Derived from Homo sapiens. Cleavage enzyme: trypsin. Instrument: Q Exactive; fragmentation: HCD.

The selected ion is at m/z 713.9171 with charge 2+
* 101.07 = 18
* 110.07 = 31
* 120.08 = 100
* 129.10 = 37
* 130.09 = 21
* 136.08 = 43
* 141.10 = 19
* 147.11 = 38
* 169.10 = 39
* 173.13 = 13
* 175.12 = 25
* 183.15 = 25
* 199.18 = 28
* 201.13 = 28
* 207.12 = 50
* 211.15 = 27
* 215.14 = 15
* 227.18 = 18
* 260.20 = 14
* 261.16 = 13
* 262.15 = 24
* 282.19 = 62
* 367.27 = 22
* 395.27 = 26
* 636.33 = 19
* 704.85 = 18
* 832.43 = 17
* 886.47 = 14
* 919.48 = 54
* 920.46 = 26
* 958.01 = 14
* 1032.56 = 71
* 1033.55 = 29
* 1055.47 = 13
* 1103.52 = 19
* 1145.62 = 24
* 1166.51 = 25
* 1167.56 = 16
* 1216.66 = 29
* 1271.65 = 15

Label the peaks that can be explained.
y1 at 175.12 | y6 at 832.43 | y7 at 919.48 | y8 at 1032.56 | y9 at 1145.62 | y10 at 1216.66 | b2 at 211.15 | b3 at 282.19 | b4 at 395.27 | a2 at 183.15 | a4 at 367.27 | immonium Q at 101.07

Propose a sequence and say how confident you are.
LPAIISTWQELR (prob. 99%)

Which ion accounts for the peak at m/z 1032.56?
At m/z 1032.56: y8, corresponding to the last 8 residues (ISTWQELR), charge 1+.